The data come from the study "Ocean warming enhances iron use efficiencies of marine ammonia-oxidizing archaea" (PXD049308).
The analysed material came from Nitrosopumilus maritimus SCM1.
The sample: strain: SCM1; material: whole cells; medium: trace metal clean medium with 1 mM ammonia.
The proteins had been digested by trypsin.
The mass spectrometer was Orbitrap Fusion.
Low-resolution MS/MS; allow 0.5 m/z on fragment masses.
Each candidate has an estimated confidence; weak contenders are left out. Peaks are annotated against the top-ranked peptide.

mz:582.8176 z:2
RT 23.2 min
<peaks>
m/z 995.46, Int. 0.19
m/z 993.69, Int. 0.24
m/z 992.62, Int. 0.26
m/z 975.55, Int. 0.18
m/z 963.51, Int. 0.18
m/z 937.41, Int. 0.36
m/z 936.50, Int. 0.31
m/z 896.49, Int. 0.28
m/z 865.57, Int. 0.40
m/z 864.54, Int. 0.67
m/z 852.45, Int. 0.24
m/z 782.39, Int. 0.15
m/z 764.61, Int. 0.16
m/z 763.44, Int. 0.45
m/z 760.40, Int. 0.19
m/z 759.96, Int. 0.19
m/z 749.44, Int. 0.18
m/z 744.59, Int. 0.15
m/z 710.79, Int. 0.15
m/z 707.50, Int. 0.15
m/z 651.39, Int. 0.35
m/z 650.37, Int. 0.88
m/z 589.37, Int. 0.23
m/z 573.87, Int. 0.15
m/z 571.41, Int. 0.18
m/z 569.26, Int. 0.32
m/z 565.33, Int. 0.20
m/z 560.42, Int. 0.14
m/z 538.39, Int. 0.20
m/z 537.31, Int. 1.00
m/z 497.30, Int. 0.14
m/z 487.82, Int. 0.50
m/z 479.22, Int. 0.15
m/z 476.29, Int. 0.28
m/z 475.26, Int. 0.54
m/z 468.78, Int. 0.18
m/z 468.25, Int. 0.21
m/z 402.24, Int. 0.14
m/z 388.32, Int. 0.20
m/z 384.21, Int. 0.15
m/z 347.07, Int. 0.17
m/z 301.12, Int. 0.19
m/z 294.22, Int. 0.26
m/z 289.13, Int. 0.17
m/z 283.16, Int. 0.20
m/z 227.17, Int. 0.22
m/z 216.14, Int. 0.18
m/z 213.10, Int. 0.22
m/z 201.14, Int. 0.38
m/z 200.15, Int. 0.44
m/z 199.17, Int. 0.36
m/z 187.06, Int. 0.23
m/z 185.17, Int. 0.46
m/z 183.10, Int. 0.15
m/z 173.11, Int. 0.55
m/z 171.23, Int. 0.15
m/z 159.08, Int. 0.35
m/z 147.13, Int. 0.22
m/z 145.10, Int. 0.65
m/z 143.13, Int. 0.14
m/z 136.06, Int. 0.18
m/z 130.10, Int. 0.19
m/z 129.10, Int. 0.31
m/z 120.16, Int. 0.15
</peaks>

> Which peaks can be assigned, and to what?
537.31 y5; 650.37 y6; 864.54 y8; 145.10 a2; 173.11 b2; 763.44 y7; 865.57 y8+i; 651.39 y6+i; 129.10 y1-H2O; 992.62 y9; 294.22 y2; 147.13 y1; 538.39 y5+i; 283.16 b3-H2O; 301.12 b3; 975.55 y9-NH3; 764.61 y7+i; 573.87 prec-H2O(2+); 384.21 b4-H2O; 120.16 Imm-F; 497.30 b5-H2O; 402.24 b4

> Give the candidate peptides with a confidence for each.
TAQTLIGGEFK, near certain